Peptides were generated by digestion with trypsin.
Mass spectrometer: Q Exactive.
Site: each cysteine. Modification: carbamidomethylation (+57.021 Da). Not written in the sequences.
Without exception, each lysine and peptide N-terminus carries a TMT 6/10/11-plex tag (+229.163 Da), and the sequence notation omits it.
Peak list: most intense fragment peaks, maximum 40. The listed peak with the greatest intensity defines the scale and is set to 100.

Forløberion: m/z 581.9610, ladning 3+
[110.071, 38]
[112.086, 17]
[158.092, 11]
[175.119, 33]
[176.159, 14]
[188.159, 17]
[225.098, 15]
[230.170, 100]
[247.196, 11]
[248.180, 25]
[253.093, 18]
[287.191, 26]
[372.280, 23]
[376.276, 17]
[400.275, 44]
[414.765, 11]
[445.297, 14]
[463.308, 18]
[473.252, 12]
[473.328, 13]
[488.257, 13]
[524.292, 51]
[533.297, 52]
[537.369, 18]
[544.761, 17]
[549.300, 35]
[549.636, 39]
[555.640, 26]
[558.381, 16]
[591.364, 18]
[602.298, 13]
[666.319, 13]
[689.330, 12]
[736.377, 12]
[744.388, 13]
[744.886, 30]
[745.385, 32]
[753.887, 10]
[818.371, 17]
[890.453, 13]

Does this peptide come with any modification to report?
Yes. Modification entry: phosphorylation on S9.

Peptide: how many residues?
Number of residues: 10.

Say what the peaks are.
376.276 y1 +K
488.257 b2 +EE
602.298 b3 +N
689.330 b4 +S
818.371 b5 +E
544.761 b7++ +NR
445.297 y2-H3PO4
558.381 y3-H3PO4
414.765 y5-H3PO4++
549.300 precursor-H3PO4+++
112.086 imm. R-NH3
230.170 intact tag
549.636 precursor-H3PO4+++ isotope

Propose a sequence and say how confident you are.
EENSENRIS(ph)K - 0.99

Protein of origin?
Dedicator of cytokinesis protein 5 (DOCK5, Q9H7D0), residues 1722 to 1731.

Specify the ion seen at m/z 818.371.
m/z 818.371 is assigned as b5, that is, the first 5 residues (EENSE), charge 1+.

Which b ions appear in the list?
b2, b3, b4, b5 and b7.